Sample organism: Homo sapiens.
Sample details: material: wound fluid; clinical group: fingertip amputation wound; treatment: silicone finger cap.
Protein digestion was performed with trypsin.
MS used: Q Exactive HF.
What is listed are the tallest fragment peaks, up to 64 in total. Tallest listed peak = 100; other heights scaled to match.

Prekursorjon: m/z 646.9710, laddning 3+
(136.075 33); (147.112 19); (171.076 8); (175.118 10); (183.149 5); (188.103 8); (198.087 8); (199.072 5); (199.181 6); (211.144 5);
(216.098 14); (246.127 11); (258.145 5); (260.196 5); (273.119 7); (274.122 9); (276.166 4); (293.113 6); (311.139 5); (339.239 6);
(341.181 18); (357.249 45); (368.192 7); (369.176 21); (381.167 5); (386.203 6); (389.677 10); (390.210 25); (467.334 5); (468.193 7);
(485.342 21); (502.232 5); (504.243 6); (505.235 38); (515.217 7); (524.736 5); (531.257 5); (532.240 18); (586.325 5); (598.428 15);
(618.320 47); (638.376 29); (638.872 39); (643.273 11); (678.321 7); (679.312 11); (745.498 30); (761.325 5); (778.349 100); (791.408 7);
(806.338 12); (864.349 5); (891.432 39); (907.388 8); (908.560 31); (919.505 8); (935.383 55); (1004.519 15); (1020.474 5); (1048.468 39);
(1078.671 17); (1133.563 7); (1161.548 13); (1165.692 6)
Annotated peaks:
175.12 y1
276.17 y2
390.21 y3
505.24 y4
618.32 y5
778.35 y6
389.68 y6 2+
891.43 y7
1004.52 y8
1133.56 y9
515.22 b4
643.27 b5
806.34 b6
935.38 b7
468.19 b7 2+
1048.47 b8
524.74 b8 2+
1161.55 b9
761.33 y6-NH3
381.17 y6-NH3 2+
216.10 a2
907.39 a7
1020.47 a8
246.13 int. LC[+57.0215]-CO
274.12 int. LC[+57.0215]
293.11 int. YE
502.23 int. LC[+57.0215]LD
136.08 imm. Y
ID: AD[+57.0215]RDQYELLC[+57.0215]LDNTR
Posterior probability: 35%
Not ruled out: ADRD[+57.0215]QYELLC[+57.0215]LDNTR [35%]; [+57.0215]-ADRDQYELLC[+57.0215]LDNTR [5%]
The peaks do not settle the modification site.
Observed mass: 1937.891 Da